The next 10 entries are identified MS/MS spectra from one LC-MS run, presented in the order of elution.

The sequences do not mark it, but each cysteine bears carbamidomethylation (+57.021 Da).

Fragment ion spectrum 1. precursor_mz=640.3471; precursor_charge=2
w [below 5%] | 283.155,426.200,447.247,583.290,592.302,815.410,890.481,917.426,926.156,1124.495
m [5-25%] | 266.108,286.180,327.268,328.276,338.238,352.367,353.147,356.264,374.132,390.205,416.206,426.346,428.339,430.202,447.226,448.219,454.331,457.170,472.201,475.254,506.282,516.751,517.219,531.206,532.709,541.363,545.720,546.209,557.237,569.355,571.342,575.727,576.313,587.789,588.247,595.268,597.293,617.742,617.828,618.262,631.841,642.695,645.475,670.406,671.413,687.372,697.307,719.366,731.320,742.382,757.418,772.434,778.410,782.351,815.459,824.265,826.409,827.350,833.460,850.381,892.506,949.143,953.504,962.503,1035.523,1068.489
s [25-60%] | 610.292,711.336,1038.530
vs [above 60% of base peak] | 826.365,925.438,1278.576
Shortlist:
1. KIIVDTYGGTGR (near certain, 99%)
Mods: none
Mass error: -10.6 ppm
Annotated peaks:
* 327.268 = a3
* 338.238 = b3-NH3
* 390.205 = y4
* 430.202 = y5-NH3
* 447.226 = y5
* 454.331 = b4
* 541.363 = a5
* 569.355 = b5
* 576.313 = y11^2+
* 610.292 = y6
* 631.841 = precursor-NH3^2+
* 670.406 = b6
* 711.336 = y7
* 815.459 = b7-H2O
* 826.365 = y8
* 833.460 = b7
* 890.481 = b8
* 925.438 = y9
* 1038.530 = y10

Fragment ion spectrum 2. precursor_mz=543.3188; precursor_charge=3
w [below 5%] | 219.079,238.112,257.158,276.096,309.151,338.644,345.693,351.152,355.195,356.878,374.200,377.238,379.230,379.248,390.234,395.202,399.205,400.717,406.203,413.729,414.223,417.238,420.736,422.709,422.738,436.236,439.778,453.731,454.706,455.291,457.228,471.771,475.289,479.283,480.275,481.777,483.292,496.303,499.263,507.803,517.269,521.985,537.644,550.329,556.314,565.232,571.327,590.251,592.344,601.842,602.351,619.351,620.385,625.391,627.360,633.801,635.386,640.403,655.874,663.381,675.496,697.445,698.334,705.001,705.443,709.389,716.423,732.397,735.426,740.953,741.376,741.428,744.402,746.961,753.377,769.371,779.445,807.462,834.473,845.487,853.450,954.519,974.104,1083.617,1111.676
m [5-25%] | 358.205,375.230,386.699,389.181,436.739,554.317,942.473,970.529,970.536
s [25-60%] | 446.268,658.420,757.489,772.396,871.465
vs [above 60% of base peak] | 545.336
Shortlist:
1. M[+15.9949]AGLKPSAVVIVATVR (near certain, 99%)
Mods: oxidation on M1
Mass error: -8.9 ppm
Annotated peaks:
* 219.079 = b2
* 257.158 = y2-NH3
* 276.096 = b3
* 355.195 = internal PSAV
* 358.205 = y3-NH3
* 375.230 = y3
* 379.248 = y7^2+
* 386.699 = b8^2+
* 389.181 = b4
* 436.236 = b9^2+
* 446.268 = y4
* 455.291 = y9-H2O^2+
* 499.263 = b5-H2O
* 517.269 = b5
* 521.985 = precursor-CH4SO^3+
* 537.644 = precursor-NH3^3+
* 545.336 = y5
* 550.329 = b6-CH4SO
* 620.385 = y12^2+
* 627.360 = b13^2+
* 640.403 = y6-H2O
* 658.420 = y6
* 705.443 = y14^2+
* 740.953 = y15^2+
* 744.402 = a8
* 757.489 = y7
* 772.396 = b8
* 807.462 = b9-CH4SO
* 853.450 = b9-H2O
* 871.465 = b9
* 970.536 = b10
* 1083.617 = b11
* 1111.676 = y11

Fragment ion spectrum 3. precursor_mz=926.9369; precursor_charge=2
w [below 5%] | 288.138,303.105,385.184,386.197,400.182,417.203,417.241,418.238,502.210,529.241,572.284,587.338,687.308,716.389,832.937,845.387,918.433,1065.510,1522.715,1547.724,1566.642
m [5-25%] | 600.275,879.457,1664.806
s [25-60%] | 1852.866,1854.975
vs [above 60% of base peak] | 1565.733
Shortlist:
1. GMVPSGASTGEYEAVELR (near certain, 99%)
Mods: none
Mass error: -4.3 ppm
Annotated peaks:
* 288.138 = b3
* 385.184 = b4
* 400.182 = internal PSGAS
* 417.241 = y3
* 529.241 = b6
* 572.284 = a7
* 587.338 = y5
* 600.275 = b7
* 687.308 = b8
* 716.389 = y6
* 845.387 = b10
* 879.457 = y7
* 918.433 = precursor-NH3^2+
* 1065.510 = y9
* 1547.724 = y15-H2O
* 1565.733 = y15
* 1664.806 = y16
* 1852.866 = precursor

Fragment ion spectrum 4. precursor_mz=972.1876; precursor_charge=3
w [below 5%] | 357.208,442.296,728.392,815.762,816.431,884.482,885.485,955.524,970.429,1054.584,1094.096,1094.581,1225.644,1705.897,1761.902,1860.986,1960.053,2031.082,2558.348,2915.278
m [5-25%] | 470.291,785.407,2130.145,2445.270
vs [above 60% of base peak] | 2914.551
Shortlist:
1. SGIVLPGQAQEKPQQAEVVAVGPGGVVDGK (very likely, 90%)
Mods: none
Mass error: -5.1 ppm
Annotated peaks:
* 357.208 = b4
* 470.291 = b5
* 728.392 = y8
* 785.407 = y9
* 884.482 = y10
* 885.485 = y10 13C
* 955.524 = y11
* 1054.584 = y12
* 1094.096 = b22^2+
* 1761.902 = b17
* 1860.986 = b18
* 1960.053 = b19
* 2031.082 = b20
* 2130.145 = b21
* 2445.270 = y25
* 2558.348 = y26
* 2914.551 = precursor

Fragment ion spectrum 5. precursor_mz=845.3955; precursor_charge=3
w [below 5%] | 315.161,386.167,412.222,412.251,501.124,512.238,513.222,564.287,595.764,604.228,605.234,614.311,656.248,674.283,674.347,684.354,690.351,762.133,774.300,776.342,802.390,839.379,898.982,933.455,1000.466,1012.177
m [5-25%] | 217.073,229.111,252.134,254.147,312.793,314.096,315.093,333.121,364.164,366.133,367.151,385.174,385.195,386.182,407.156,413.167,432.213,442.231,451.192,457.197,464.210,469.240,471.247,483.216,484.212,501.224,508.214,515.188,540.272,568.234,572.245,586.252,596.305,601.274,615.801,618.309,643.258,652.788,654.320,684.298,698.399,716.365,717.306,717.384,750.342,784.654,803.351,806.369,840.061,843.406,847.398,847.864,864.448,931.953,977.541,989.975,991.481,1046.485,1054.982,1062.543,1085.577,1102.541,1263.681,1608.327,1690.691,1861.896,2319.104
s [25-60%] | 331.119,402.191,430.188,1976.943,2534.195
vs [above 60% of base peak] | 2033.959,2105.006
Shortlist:
1. TNDVAGDGTTTATVLAQAM[+15.9949]VHEGMK (very likely, 90%)
Mods: oxidation on M19
Mass error: -5.6 ppm
Annotated peaks:
* 314.096 = b3-NH3
* 331.119 = b3
* 413.167 = b4-NH3
* 430.188 = b4
* 451.192 = y8-NH3^2+
* 464.210 = y4
* 483.216 = b5-H2O
* 484.212 = b5-NH3
* 501.224 = b5
* 601.274 = y5
* 615.801 = y11^2+
* 656.248 = b7-NH3
* 843.406 = y16-H2O^2+
* 1046.485 = y9
* 1102.541 = y22^2+
* 1861.896 = y18
* 1976.943 = y19
* 2033.959 = y20
* 2105.006 = y21
* 2319.104 = y23
* 2534.195 = precursor

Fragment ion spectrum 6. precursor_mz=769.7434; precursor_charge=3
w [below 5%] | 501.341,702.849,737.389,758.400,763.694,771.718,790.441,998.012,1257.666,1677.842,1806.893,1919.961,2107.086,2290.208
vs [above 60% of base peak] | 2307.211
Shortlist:
1. VTIDDKKYSPQEISAMILQK (very likely, 90%)
Mods: none
Mass error: -4.7 ppm
Annotated peaks:
* 501.341 = y4
* 702.849 = b12^2+
* 790.441 = y7
* 1257.666 = y11
* 1806.893 = b16
* 1919.961 = b17
* 2107.086 = y18
* 2307.211 = precursor

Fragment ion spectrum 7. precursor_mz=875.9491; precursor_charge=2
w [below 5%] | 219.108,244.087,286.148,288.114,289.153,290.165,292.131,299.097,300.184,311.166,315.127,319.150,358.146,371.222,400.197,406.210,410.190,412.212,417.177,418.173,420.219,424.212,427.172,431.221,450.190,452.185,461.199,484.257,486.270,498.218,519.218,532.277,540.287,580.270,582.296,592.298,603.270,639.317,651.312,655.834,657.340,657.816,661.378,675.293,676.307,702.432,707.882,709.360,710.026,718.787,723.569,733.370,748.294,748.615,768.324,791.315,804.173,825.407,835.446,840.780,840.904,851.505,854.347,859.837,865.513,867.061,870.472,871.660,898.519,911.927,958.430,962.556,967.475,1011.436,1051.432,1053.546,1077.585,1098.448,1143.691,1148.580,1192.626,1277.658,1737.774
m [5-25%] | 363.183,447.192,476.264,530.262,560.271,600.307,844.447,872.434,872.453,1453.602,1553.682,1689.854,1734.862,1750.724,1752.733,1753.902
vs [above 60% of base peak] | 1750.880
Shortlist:
1. M[+15.9949]EAVLNDPYILITDK (very likely, 90%)
Mods: oxidation on M1
Mass error: -1.3 ppm
Annotated peaks:
* 363.183 = y3
* 447.192 = b4
* 476.264 = y4
* 532.277 = a5
* 560.271 = b5
* 702.432 = y6
* 865.513 = y7
* 962.556 = y8
* 1077.585 = y9
* 1750.880 = precursor

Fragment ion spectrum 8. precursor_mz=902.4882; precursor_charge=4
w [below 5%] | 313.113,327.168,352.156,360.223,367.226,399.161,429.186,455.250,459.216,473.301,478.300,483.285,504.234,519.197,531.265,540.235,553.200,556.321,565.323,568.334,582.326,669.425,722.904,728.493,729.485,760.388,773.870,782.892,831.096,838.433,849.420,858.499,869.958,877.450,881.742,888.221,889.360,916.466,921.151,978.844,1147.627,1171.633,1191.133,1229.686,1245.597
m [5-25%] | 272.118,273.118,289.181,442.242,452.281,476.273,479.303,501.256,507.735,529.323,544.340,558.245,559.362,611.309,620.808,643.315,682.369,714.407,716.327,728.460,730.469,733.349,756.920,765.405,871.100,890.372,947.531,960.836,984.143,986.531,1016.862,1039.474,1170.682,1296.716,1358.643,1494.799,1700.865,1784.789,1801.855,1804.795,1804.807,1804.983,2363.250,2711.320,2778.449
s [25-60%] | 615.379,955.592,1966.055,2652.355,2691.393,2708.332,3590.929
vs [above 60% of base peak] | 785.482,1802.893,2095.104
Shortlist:
1. AMIEDAEQKGVLKPGATIIEPTSGNTGIGLAAIAAAK (very likely, 90%)
Mods: none
Mass error: -2.8 ppm
Annotated peaks:
* 273.118 = internal GNT
* 289.181 = y3
* 360.223 = y4
* 473.301 = y5
* 478.300 = y11^2+
* 544.340 = y6
* 558.245 = internal PTSGNT
* 615.379 = y7
* 643.315 = b12^2+
* 728.460 = y8
* 756.920 = y17^2+
* 785.482 = y9
* 955.592 = y11
* 1170.682 = y13
* 1296.716 = y15-H2O
* 1494.799 = y17-H2O
* 1966.055 = b19
* 2095.104 = b20
* 2652.355 = b26
* 2691.393 = b27-H2O

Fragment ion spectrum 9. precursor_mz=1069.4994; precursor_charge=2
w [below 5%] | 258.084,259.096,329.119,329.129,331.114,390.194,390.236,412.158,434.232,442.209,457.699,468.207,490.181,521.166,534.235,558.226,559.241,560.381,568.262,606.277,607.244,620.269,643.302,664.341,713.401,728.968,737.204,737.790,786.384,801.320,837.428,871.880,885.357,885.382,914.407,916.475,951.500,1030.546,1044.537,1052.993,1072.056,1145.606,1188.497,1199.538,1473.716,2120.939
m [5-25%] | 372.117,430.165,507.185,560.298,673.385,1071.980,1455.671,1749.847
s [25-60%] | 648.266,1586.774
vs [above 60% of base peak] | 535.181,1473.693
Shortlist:
1. CDIYLPCATQNELGLDGAK (very likely, 90%)
Mods: only the fixed ones
Mass error: +1.1 ppm
Annotated peaks:
* 329.129 = internal PCA
* 390.194 = y4
* 390.236 = internal IYL
* 442.209 = internal LPCA
* 534.235 = internal YLPC
* 560.298 = y6
* 673.385 = y7
* 916.475 = y9
* 1044.537 = y10
* 1455.671 = y14-H2O
* 1473.693 = y14
* 1586.774 = y15
* 1749.847 = y16

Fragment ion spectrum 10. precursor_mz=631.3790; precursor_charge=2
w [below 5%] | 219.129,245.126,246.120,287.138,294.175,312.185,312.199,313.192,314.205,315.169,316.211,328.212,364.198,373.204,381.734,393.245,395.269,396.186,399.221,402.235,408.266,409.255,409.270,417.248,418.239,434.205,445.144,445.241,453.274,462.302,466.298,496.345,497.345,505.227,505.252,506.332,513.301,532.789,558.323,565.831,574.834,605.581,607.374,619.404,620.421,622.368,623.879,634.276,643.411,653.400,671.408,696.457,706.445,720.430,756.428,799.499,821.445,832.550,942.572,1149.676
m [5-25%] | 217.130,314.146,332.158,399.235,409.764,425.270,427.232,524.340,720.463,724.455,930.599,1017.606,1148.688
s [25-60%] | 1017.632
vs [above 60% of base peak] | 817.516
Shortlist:
1. IMSIPTLLVFK (near certain, 99%)
Mods: none
Mass error: -6.4 ppm
Annotated peaks:
* 332.158 = b3
* 393.245 = y3
* 399.221 = internal SIPT
* 409.270 = y7^2+
* 427.232 = b4-H2O
* 445.241 = b4
* 506.332 = y4
* 524.340 = internal PTLLV
* 565.831 = y10-H2O^2+
* 574.834 = y10^2+
* 622.368 = precursor-H2O^2+
* 671.408 = internal PTLLVF
* 720.463 = y6
* 756.428 = b7
* 799.499 = y7-H2O
* 817.516 = y7
* 930.599 = y8
* 1017.632 = y9
* 1148.688 = y10

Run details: The protein sample was treated with trypsin for digestion.